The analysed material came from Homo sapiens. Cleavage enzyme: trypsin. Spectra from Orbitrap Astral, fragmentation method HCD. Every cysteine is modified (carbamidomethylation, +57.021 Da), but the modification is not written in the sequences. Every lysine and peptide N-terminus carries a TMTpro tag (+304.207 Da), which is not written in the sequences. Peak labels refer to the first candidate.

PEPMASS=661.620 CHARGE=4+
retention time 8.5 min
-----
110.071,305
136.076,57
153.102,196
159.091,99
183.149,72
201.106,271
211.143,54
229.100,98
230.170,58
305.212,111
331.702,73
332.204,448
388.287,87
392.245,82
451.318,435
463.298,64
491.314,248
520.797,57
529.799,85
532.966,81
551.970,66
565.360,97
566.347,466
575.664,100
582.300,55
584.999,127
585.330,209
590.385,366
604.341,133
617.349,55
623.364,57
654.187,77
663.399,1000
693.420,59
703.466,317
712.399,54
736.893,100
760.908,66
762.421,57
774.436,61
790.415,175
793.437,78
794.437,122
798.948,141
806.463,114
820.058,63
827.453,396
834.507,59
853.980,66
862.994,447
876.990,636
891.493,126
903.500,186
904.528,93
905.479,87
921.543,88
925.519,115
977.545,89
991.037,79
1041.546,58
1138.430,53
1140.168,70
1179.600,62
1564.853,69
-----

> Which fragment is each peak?
y1	451.318
y2	566.347
y3	663.399
y3(2+)	332.204
y4	794.437
y5	891.493
y11(2+)	736.893
y12(2+)	793.437
y14(2+)	905.479
b1	392.245
b2	491.314
b3	590.385
b4	703.466
b5	834.507
b6	921.543
b7(2+)	529.799
b12(2+)	798.948
b12(3+)	532.966
b13(2+)	827.453
b13(3+)	551.970
b14(2+)	876.990
b14(3+)	584.999
b15(2+)	925.519
b15(3+)	617.349
b16(2+)	991.037
b7-H2O(2+)	520.797
internal PM-CO	201.106
internal PM	229.100
imm(H)	110.071
cleaved tag	305.212
b14(3+) 13C	585.330

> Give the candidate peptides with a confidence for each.
SVVLMSHLGRPDGVPMPDK
Chance of being right: 99%

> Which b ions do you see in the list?
b1, b2, b3, b4, b5, b6, b7, b12, b13, b14, b15 and b16.

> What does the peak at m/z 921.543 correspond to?
Assignment for m/z 921.543: b6, i.e. the first 6 residues (SVVLMS), charge 1+.